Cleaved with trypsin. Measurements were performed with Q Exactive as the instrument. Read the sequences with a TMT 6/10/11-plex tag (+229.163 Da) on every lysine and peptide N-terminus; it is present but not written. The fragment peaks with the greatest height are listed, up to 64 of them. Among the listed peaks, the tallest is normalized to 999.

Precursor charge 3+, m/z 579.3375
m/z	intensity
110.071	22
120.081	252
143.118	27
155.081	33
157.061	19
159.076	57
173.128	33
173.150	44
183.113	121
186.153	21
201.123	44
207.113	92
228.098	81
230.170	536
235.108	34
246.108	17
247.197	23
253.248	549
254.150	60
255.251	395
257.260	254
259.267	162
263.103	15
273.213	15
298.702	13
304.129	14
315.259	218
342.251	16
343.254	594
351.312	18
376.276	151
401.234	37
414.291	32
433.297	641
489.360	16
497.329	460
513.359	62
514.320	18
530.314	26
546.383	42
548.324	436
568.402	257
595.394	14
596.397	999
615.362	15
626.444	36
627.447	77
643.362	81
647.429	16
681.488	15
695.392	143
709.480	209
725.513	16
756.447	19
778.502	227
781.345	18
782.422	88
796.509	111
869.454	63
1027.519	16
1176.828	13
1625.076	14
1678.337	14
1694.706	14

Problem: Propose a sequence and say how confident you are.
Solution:
#1 IPGVISASSFDGK	0.99

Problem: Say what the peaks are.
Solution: {"596.397": "b4", "433.297": "y2", "343.254": "b1", "230.170": "intact tag", "497.329": "b3", "548.324": "y3", "568.402": "a4", "120.081": "imm(F)", "778.502": "b6-H2O", "315.259": "a1", "709.480": "b5", "376.276": "y1", "695.392": "y4", "183.113": "internal IS-H2O", "796.509": "b6", "207.113": "internal SF-CO", "782.422": "y5", "228.098": "internal SAS-H2O", "869.454": "y6", "254.150": "internal PGV", "159.076": "internal SA", "201.123": "internal IS", "235.108": "internal SF", "155.081": "internal PG", "173.128": "internal IS-CO", "530.314": "y3-H2O", "246.108": "internal SAS", "1027.519": "y8", "263.103": "internal FD", "681.488": "a5"}

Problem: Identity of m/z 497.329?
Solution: m/z 497.329 is b3: the first 3 residues (IPG), charge 1+.

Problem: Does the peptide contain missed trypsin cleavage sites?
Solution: No.